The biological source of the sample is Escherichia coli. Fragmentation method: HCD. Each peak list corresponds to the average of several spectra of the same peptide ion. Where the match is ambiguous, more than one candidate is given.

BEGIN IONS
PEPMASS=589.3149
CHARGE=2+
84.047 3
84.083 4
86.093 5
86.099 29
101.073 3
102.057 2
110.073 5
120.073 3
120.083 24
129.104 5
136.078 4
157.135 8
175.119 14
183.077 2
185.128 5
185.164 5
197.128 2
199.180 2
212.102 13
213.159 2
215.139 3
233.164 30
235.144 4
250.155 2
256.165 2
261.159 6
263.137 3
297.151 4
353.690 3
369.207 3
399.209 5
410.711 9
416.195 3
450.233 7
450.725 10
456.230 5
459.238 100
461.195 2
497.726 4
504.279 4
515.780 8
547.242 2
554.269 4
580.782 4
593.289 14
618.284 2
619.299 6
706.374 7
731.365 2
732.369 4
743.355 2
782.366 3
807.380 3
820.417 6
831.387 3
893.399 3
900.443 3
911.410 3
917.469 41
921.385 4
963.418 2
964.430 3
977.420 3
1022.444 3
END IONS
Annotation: 175.12: y1; 456.23: y3; 593.29: y4; 297.15: y4++; 706.37: y5; 353.69: y5++; 820.42: y6; 410.71: y6++; 917.47: y7; 459.24: y7++; 515.78: y8++; 261.16: b2; 900.44: y7-NH3; 450.23: y7-H2O++; 450.73: y7-NH3++; 233.16: a2; 212.10: internal-PN; 743.36: internal-PNLHSH[+57.0215]; 86.10: immonium L/I; 110.07: immonium H; 120.08: immonium F
Putative peptide: FLPNLHSH[+57.0215]R
How sure: moderate, 80%
Also possible: FLPNLH[+57.0215]SHR [very weak, 15%]